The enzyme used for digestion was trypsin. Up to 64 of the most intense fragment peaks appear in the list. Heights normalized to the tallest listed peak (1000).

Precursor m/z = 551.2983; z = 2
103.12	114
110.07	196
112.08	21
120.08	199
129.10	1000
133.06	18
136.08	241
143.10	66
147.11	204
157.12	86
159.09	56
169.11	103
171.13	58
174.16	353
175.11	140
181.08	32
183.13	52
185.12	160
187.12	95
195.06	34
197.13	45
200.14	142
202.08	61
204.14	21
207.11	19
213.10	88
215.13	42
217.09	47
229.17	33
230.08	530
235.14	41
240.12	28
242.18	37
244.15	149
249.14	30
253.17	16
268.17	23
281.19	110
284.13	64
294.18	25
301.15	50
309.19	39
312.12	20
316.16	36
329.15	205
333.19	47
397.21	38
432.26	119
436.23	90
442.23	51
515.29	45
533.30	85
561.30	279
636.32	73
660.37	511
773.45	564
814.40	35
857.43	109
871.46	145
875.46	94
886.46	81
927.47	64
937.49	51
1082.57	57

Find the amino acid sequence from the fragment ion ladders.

The 2+ precursor at m/z 551.2983 corresponds to a neutral mass of 1100.582 Da.

The y series goes from the C-terminus, and its starting value is water plus a proton (19.018):
y(n) 333.19: +314.17 = possibly K + W
y(n) 432.26: +99.07 = V
y(n) 561.30: +129.04 = E
y(n) 660.37: +99.07 = V
y(n) 773.45: +113.08 = L/I
Mass difference, last y ion to MH+: 328.14 = an unassigned stretch

Take a proton (1.007) as the start and read the b series from the N-terminus:
b2 230.08: +229.07 = possibly D + N
b3 329.15: +99.07 = V
b4 442.23: +113.08 = L/I
b(n) 927.47: +485.24 = an unassigned stretch
Taking water and the last b ion from MH+ leaves 156.11 = R

From b 927.47, y 333.19 and the neutral mass: 158.06 = possibly A + S, or G + T

The steps fix <229.07>VLVEV<158.06>R, where a mass stands for residues that they leave open. I and L are not distinguished.

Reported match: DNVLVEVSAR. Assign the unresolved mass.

Gap 229.07 -> DN (229.070)
Gap 158.06 -> SA (158.069)
Calculated mass 1100.583 Da; observed 1100.582 Da.

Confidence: very high
Annotated peaks: y7 773.45, b2 230.08, y6 660.37, y5 561.30, b3 329.15, y4 432.26, b9 927.47, a2 202.08, b4 442.23, a3 301.15, y3 333.19, y3-NH3 316.16, b3-NH3 312.12